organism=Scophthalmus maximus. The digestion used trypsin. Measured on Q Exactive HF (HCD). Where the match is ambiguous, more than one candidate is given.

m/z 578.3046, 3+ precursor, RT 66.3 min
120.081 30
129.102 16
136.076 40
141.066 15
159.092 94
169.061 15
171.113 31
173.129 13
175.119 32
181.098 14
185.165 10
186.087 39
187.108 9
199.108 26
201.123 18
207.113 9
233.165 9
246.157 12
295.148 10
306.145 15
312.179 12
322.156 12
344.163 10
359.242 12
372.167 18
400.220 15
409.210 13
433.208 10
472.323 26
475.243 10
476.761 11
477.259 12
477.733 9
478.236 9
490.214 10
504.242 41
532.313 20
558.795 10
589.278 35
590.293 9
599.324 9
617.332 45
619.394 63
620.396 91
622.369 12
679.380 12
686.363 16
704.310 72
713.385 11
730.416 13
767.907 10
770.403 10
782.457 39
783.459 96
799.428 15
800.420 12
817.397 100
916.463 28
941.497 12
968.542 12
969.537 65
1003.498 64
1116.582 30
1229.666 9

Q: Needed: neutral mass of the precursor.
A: Mass (neutral) 1731.892 Da, computed as (m/z − 1.00728) × 3.

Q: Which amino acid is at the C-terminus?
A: It is arginine (R).

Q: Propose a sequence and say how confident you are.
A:
  PTYAALLSVLDNYHR | very high, 99%

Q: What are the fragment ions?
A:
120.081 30 n/a
129.102 16 n/a
136.076 40 Imm-Y
141.066 15 n/a
159.092 94 n/a
169.061 15 n/a
171.113 31 a2
173.129 13 int(LS-CO)
175.119 32 y1
181.098 14 b2-H2O
185.165 10 n/a
186.087 39 n/a
187.108 9 int(SV)
199.108 26 b2
201.123 18 int(LS)
207.113 9 n/a
233.165 9 n/a
246.157 12 n/a
295.148 10 y4^2+
306.145 15 int(YAA)
312.179 12 y2
322.156 12 n/a
344.163 10 b3-H2O
359.242 12 n/a
372.167 18 n/a
400.220 15 n/a
409.210 13 n/a
433.208 10 b4
472.323 26 n/a
475.243 10 y3
476.761 11 n/a
477.259 12 n/a
477.733 9 n/a
478.236 9 n/a
490.214 10 n/a
504.242 41 b5
532.313 20 n/a
558.795 10 y9^2+
589.278 35 y4
590.293 9 n/a
599.324 9 b6-H2O
617.332 45 b6
619.394 63 n/a
620.396 91 n/a
622.369 12 n/a
679.380 12 n/a
686.363 16 n/a
704.310 72 y5
713.385 11 n/a
730.416 13 b7
767.907 10 y13^2+
770.403 10 n/a
782.457 39 n/a
783.459 96 n/a
799.428 15 b8-H2O
800.420 12 n/a
817.397 100 y6
916.463 28 y7
941.497 12 n/a
968.542 12 n/a
969.537 65 n/a
1003.498 64 y8
1116.582 30 y9
1229.666 9 y10

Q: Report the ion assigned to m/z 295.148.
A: What appears at m/z 295.148 is y4^2+, namely the last 4 residues (NYHR), charge 2+.